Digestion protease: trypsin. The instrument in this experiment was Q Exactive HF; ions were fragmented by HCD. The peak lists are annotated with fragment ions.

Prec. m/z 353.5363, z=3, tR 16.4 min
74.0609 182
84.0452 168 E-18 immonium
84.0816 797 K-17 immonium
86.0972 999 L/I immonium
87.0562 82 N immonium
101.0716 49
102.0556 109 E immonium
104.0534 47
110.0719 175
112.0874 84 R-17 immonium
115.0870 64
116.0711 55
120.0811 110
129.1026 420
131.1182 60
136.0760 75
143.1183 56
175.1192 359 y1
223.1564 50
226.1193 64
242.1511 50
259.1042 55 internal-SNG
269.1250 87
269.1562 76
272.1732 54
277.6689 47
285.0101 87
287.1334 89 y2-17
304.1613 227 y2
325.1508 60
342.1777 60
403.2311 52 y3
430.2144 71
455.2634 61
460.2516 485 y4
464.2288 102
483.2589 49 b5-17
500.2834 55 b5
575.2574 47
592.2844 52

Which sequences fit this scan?
KISNGVGVER (confidence 99%)

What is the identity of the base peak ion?
For m/z 86.0972, the assignment is L/I immonium: the immonium ion of leucine or isoleucine.

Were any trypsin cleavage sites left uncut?
Number missed: 1, directly after K1.

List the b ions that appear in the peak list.
b5.